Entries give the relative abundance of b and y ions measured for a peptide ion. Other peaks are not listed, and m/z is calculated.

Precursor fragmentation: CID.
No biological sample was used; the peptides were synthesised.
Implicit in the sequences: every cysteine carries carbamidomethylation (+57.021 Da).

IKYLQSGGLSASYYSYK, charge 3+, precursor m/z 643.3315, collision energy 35
203.128 10 b3^2+
242.186 60 b2
310.176 50 y2
395.727 10 b7^2+
397.208 130 y3
405.250 100 b3
424.237 20 b8^2+
441.206 40 y7^2+
480.779 150 b9^2+
484.722 190 y8^2+
518.334 70 b4
524.295 220 b10^2+
541.264 130 y9^2+
560.271 609 y4
569.774 20 y10^2+
598.285 20 y11^2+
603.330 200 b12^2+
646.392 30 b5
684.862 110 b13^2+
705.830 90 y13^2+
723.335 360 y5
733.424 50 b6
762.372 30 y14^2+
766.393 90 b14^2+
790.446 30 b7
810.367 999 y6
843.904 220 y15^2+
847.467 140 b8
881.404 440 y7
891.441 50 b16^2+
907.952 30 y16^2+
960.551 280 b9
968.436 519 y8
1047.583 60 b10
1081.520 30 y9
1118.620 30 b11
1138.542 30 y10

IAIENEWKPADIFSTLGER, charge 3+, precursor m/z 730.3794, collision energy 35
298.213 80 b3
304.162 60 y2
361.183 490 y3
405.211 60 y7^2+
427.255 100 b4
461.753 40 y8^2+
474.267 290 y4
492.761 20 b8^2+
541.298 100 b5
575.315 360 y5
576.806 150 b10^2+
603.312 569 y11^2+
634.320 380 b11^2+
662.347 999 y6
667.359 310 y12^2+
670.341 160 b6
690.862 410 b12^2+
760.399 440 y13^2+
764.396 210 b13^2+
807.912 110 b14^2+
809.415 999 y7
824.920 190 y14^2+
856.420 340 b7
858.436 100 b15^2+
881.942 490 y15^2+
914.978 150 b16^2+
922.499 140 y8
943.488 70 b17^2+
946.463 669 y16^2+
984.515 270 b8
1003.005 959 y17^2+
1008.010 30 b18^2+
1037.526 100 y9
1038.523 280 y18^2+
1108.563 20 y10
1152.605 30 b10
1205.616 140 y11
1267.632 90 b11
1380.716 50 b12

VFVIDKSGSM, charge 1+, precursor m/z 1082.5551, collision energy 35
346.213 110 b3
459.297 90 b4
509.239 200 y5
574.324 200 b5
624.266 270 y6
702.419 150 b6
737.350 210 y7
789.451 549 b7
836.418 130 y8
846.472 210 b8
933.504 999 b9
983.487 20 y9

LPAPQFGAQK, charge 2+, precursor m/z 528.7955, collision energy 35
211.144 150 b2
275.171 10 y2
282.181 160 b3
339.682 30 y6^2+
346.208 20 y3
388.208 420 y7^2+
403.230 50 y4
423.727 260 y8^2+
472.253 999 y9^2+
507.293 50 b5
550.298 100 y5
654.361 30 b6
678.357 50 y6
711.382 40 b7
775.410 719 y7
782.420 20 b8
846.447 310 y8
910.478 60 b9
943.500 60 y9

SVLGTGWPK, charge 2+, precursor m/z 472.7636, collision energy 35
187.108 330 b2
244.166 150 y2
300.192 140 b3
357.213 30 b4
379.713 330 y7^2+
430.245 40 y3
458.261 40 b5
487.266 100 y4
588.314 80 y5
645.336 450 y6
701.362 70 b7
758.420 999 y7
798.414 20 b8

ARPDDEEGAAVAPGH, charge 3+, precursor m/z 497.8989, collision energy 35
156.077 20 y1
213.098 20 y2
240.632 30 y5^2+
276.150 80 y6^2+
310.151 280 y3
311.669 70 y7^2+
340.180 40 y8^2+
381.188 829 y4
407.172 50 b7^2+
435.683 60 b8^2+
471.202 999 b9^2+
480.257 689 y5
506.720 599 b10^2+
551.294 300 y6
555.252 30 b5
556.254 889 b11^2+
591.773 330 b12^2+
622.331 30 y7
632.776 20 y13^2+
679.352 30 y8
684.295 20 b6
813.337 50 b7
870.359 40 b8
941.396 90 b9
1012.433 70 b10

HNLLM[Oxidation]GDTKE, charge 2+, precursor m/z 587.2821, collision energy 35
252.109 190 b2
276.155 70 y2
313.160 10 b5^2+
341.671 20 b6^2+
365.193 100 b3
377.203 569 y3
399.184 20 b7^2+
449.708 40 b8^2+
461.731 20 y8^2+
478.277 190 b4
492.230 30 y4
513.755 60 b9^2+
518.753 20 y9^2+
549.251 110 y5
625.313 190 b5
682.334 40 b6
696.287 120 y6
797.361 999 b7
809.371 160 y7
898.409 410 b8
922.455 290 y8
1026.504 90 b9
1036.498 310 y9

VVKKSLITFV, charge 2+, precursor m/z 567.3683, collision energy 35
199.144 150 b2
265.155 330 y2
327.239 20 b3
328.229 20 b6^2+
366.202 120 y3
384.771 10 b7^2+
435.295 70 b8^2+
455.334 50 b4
468.300 490 y8^2+
479.286 50 y4
508.829 999 b9^2+
517.834 410 y9^2+
542.366 50 b5
655.450 120 b6
679.403 20 y6
768.534 659 b7
807.497 180 y7
869.582 430 b8
935.592 360 y8
1016.650 80 b9
1034.661 20 y9

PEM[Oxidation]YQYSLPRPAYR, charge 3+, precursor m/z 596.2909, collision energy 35
227.103 117 b2
374.138 91 b3
380.217 78 y6^2+
436.759 65 y7^2+
480.275 104 y8^2+
506.272 39 y4
537.201 39 b4
561.806 246 y9^2+
625.836 221 y10^2+
665.260 26 b5
707.367 636 y11^2+
780.885 999 y12^2+
806.877 13 b13^2+
828.323 13 b6
845.406 402 y13^2+

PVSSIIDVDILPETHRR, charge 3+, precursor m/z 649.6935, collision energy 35
197.128 20 b2
284.160 10 b3
454.757 20 y7^2+
484.277 20 b5
511.299 60 y8^2+
569.327 30 y4
597.361 20 b6
618.346 80 y10^2+
675.860 80 y11^2+
712.388 10 b7
732.402 280 y12^2+
788.944 70 y13^2+
795.422 10 y6
832.460 100 y14^2+
875.976 999 y15^2+
886.981 10 b16^2+
925.510 100 y16^2+
926.483 10 b9
1039.567 20 b10

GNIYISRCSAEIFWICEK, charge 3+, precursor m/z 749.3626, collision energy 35
275.139 20 y4^2+
276.155 50 y2
285.156 30 b3
402.722 40 b7^2+
436.186 340 y3
441.713 120 y6^2+
448.219 60 b4
482.737 40 b8^2+
498.255 80 y7^2+
526.253 60 b9^2+
549.270 440 y4
561.303 130 b5
561.772 150 b10^2+
562.776 240 y8^2+
598.294 40 y9^2+
626.293 729 b11^2+
641.810 120 y10^2+
648.335 90 b6
682.835 999 b12^2+
721.826 240 y11^2+
735.349 769 y5
756.369 100 b13^2+
799.876 40 y12^2+
804.436 80 b7
843.392 120 y13^2+
849.409 629 b14^2+
882.418 829 y6
899.934 140 y14^2+
905.951 689 b15^2+
964.467 130 b8
981.466 270 y15^2+
985.966 150 b16^2+
995.502 220 y7
1038.008 80 y16^2+
1050.488 320 b17^2+
1051.499 200 b9
1095.030 30 y17^2+
1122.536 180 b10
1124.544 220 y8
1195.582 40 y9
1251.579 110 b11
1282.614 20 y10
1364.663 60 b12
1511.731 20 b13

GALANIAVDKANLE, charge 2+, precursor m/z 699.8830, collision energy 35
242.150 30 b3
261.145 120 y2
313.187 20 b4
375.187 30 y3
427.230 40 b5
446.225 20 y4
477.274 10 b10^2+
486.772 20 y9^2+
512.793 50 b11^2+
540.314 180 b6
543.793 40 y10^2+
569.814 400 b12^2+
574.320 60 y5
579.312 20 y11^2+
611.351 100 b7
626.356 999 b13^2+
635.854 70 y12^2+
671.372 569 y13^2+
689.346 120 y6
710.420 80 b8
788.415 180 y7
825.446 100 b9
859.452 470 y8
953.541 60 b10
972.536 70 y9
1024.579 130 b11
1086.579 110 y10
1138.621 300 b12
1157.616 20 y11
1251.706 30 b13

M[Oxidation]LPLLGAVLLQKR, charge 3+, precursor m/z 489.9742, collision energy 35
261.127 60 b2
442.787 10 y8^2+
499.329 10 y9^2+
555.872 10 y10^2+
604.398 999 y11^2+
660.940 20 y12^2+

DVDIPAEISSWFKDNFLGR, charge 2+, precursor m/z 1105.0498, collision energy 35
330.130 43 b3
443.214 29 b4
492.293 29 y4
540.266 29 b5
591.806 14 y9^2+
606.336 159 y5
611.304 14 b6
635.322 14 y10^2+
678.838 43 y11^2+
721.363 130 y6
735.380 58 y12^2+
740.346 58 b7
744.872 29 b13^2+
799.902 58 y13^2+
802.386 29 b14^2+
835.420 72 y14^2+
849.458 159 y7
853.430 72 b8
859.407 58 b15^2+
883.947 999 y15^2+
932.941 72 b16^2+
940.462 724 b9
989.483 58 b17^2+
996.526 174 y8
998.002 145 y17^2+
1017.994 116 b18^2+
1027.494 116 b10
1047.536 275 y18^2+
1182.605 116 y9
1213.573 72 b11
1269.637 145 y10
1356.670 362 y11
1360.642 58 b12
1469.754 174 y12
1488.737 14 b13
1598.796 58 y13
1603.764 87 b14
1669.833 72 y14
1766.886 507 y15